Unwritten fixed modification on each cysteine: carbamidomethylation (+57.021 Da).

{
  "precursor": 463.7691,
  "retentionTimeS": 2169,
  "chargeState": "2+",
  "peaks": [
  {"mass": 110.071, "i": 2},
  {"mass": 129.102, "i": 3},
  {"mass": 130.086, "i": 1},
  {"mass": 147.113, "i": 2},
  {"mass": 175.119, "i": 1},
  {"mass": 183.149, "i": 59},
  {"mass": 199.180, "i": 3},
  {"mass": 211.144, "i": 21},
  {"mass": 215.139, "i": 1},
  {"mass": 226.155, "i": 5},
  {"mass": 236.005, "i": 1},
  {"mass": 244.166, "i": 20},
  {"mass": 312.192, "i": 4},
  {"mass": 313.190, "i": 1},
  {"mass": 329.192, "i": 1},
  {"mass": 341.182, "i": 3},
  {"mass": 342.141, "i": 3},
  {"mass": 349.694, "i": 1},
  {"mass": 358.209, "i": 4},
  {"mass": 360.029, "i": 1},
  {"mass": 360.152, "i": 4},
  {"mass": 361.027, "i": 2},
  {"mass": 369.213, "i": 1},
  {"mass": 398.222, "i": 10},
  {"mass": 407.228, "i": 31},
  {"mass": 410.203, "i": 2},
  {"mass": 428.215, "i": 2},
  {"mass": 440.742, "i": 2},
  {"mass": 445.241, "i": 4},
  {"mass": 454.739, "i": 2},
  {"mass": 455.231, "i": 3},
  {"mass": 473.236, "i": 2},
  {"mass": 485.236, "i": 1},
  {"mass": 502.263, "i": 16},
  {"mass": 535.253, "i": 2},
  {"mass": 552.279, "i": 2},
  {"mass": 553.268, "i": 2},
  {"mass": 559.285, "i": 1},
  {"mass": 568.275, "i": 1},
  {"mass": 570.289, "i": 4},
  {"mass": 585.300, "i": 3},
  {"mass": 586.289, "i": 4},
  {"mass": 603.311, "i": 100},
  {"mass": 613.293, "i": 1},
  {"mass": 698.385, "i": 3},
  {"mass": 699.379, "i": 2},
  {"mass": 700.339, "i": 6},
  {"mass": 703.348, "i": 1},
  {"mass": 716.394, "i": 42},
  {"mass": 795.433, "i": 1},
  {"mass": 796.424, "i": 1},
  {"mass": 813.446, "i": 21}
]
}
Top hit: IPITGSNPK [confident]
Mods: none; Formula: C41H71N11O13; Monoisotopic mass: 925.5233 Da; Mass error: +0.4 ppm; Share of listed intensity explained: 89%; Protein: Glutamine synthetase (glnA1, P9WN39); Residues the ladder does not order: none
Assigned peaks:
147.113 → y(1)+
244.166 → y(2)+
358.209 → y(3)+
445.241 → y(4)+
502.263 → y(5)+
603.311 → y(6)+
716.394 → y(7)+
813.446 → y(8)+
407.228 → y(8)++
211.144 → b(2)+
129.102 → y(1)-H2O+
130.086 → y(1)-NH3+
226.155 → y(2)-H2O+
341.182 → y(3)-NH3+
428.215 → y(4)-NH3+
485.236 → y(5)-NH3+
585.300 → y(6)-H2O+
586.289 → y(6)-NH3+
698.385 → y(7)-H2O+
349.694 → y(7)-H2O++
795.433 → y(8)-H2O+
796.424 → y(8)-NH3+
398.222 → y(8)-H2O++
183.149 → a(2)+
215.139 → internal-IT
312.192 → internal-PIT
360.152 → internal-TGSN
369.213 → internal-PITG
570.289 → internal-PITGSN

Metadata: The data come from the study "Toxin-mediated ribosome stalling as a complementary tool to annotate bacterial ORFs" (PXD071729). Material from Mycobacterium tuberculosis H37Rv was analysed. The sample was digested using trypsin. These spectra were measured on Orbitrap Eclipse.